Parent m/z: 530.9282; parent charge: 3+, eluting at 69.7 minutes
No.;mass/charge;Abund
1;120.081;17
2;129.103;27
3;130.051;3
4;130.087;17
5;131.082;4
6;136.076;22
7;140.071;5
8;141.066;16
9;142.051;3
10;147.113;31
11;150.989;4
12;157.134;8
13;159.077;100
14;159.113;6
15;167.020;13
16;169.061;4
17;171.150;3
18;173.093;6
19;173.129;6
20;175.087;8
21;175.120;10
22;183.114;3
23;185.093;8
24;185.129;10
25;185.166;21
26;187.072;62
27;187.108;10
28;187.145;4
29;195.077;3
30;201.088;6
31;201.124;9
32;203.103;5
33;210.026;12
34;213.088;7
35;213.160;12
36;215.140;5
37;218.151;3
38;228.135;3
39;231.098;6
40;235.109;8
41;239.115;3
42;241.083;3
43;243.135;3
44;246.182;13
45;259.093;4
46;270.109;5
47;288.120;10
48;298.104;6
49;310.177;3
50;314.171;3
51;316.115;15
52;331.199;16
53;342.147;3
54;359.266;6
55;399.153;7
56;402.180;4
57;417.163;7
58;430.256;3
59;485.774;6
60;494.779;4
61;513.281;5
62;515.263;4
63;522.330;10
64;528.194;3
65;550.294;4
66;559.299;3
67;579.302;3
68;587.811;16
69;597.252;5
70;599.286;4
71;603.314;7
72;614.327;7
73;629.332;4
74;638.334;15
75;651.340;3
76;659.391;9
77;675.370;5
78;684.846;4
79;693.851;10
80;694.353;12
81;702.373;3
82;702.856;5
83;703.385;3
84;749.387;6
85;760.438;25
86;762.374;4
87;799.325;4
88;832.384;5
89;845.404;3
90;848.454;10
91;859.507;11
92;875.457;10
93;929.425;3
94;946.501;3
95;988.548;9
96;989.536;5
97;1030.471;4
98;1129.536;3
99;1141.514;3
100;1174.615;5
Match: DAETGEEVTHYLVK
Estimated confidence: 0.99
Modified residues: none
Molecular formula: C69H107N17O26
Precursor error: +3.4 ppm
Explained intensity: 66%
Source protein: Chromodomain-helicase-DNA-binding protein 6 (CHD6, Q8TD26)
Position in protein: 388-401
Protein's organism: Homo sapiens
Observed mass: 1589.763 Da
Peak annotations:
y1-H2O: 129.103
y1-NH3: 130.087
immonium Y: 136.076
y1: 147.113
a2: 159.077
b2-H2O: 169.061
AE-CO internal: 173.093
VT-CO internal: 173.129
VT-H2O internal: 183.114
LV-CO internal: 185.166
b2: 187.072
AE internal: 201.088
VT internal: 201.124
ET-CO internal: 203.103
ET-H2O internal: 213.088
LV internal: 213.160
ET internal: 231.098
TH internal: 239.115
EE-H2O internal: 241.083
y2: 246.182
EE internal: 259.093
a3: 288.120
b3-H2O: 298.104
b3: 316.115
y3: 359.266
b4-H2O: 399.153
THY internal: 402.180
b4: 417.163
y7++: 430.256
y8-H2O++: 485.774
y8++: 494.779
HYLV internal: 513.281
THYL internal: 515.263
y4: 522.330
y9-H2O++: 550.294
y9++: 559.299
y10-NH3++: 579.302
y10++: 587.811
y11-H2O++: 629.332
y11++: 638.334
y5: 659.391
y12-H2O++: 693.851
y12-H2O++ isotope: 694.353
y12++: 702.856
y6: 760.438
y7: 859.507
y8: 988.548
y10: 1174.615

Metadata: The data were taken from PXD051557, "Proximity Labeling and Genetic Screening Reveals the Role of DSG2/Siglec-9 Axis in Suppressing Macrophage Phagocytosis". The sample was prepared from Homo sapiens. Conditions of this sample: strain: A375 melanoma cell line; material: cells; extract: streptavidin enrichment of biotinylated proteins. Protease: trypsin. Tandem mass spectra were obtained on Q Exactive by means of HCD fragmentation.